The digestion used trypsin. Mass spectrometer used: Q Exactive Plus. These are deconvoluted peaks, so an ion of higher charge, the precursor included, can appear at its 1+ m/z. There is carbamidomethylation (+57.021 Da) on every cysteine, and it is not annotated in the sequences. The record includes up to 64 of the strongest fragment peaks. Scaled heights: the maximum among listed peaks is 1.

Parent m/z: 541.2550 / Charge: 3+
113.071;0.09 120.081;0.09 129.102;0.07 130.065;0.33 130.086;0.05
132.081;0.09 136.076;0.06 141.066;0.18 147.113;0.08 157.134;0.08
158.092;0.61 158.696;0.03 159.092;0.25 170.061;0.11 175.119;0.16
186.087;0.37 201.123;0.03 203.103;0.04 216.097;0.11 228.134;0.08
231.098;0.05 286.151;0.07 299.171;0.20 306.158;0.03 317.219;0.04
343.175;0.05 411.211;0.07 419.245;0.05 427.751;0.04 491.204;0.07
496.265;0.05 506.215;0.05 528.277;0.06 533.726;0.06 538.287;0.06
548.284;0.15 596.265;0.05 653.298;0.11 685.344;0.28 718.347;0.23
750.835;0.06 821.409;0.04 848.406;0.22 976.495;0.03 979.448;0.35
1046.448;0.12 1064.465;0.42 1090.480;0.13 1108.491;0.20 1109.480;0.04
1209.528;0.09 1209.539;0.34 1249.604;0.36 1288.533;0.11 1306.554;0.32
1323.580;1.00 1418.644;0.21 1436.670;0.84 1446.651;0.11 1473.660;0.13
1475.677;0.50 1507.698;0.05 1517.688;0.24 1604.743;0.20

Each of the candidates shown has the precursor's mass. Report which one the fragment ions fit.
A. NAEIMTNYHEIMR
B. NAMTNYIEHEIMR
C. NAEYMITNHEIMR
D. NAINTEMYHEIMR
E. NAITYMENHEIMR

Candidate D. b and y ions with a match: 10 for A, 9 for B, 9 for C, 15 for D and 11 for E.

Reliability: confident, 99%
Annotation:
175.119,y1
306.158,y2
419.245,y3
548.284,y4
685.344,y5
343.175,y5^2
848.406,y6
979.448,y7
1108.491,y8
1209.539,y9
1323.580,y10
1436.670,y11
1507.698,y12
186.087,b2
299.171,b3
1090.480,y8-18
596.265,y9-18^2
1306.554,y10-17
1418.644,y11-18
158.092,a2
203.103,internal-TE-28
216.097,internal-NT
228.134,internal-IN
231.098,internal-TE
136.076,Imm-Y